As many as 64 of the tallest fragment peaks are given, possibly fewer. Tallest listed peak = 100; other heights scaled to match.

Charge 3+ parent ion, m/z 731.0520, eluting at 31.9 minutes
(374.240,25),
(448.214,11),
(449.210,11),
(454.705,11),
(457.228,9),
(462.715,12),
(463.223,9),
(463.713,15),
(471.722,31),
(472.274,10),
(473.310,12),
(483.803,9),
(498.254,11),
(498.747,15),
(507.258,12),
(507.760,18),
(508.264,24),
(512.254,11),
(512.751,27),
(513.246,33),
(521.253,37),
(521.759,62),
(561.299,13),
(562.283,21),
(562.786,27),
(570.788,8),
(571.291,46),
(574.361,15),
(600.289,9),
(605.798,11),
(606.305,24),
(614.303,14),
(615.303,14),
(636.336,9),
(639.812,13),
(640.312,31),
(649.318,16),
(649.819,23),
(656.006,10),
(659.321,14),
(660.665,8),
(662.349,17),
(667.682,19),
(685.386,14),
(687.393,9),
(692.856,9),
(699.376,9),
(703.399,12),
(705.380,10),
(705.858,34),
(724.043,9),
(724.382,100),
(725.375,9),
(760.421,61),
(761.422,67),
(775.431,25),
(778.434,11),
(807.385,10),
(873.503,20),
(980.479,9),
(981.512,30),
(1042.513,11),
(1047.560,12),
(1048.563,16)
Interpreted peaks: 775.431: y7 | 662.349: y6 | 659.321: b12++ | 561.299: y5 | 448.214: y4 | 498.254: b5-NH3 | 807.385: b7 | 636.336: y12++ | 725.375: precursor-NH3+++
Best candidate: AVEKSYELPDGQVITIGSER
Certainty: 90%
Mods: none
Formula: C95H155N25O34
Share of listed intensity explained: 9%
Bonds covered: 7 of 19
Residues the ladder does not order: A1-E7, P9-Q12, G17-R20

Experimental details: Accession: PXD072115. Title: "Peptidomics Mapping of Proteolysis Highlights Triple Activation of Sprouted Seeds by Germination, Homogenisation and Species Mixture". Analysis was carried out on timsTOF Pro.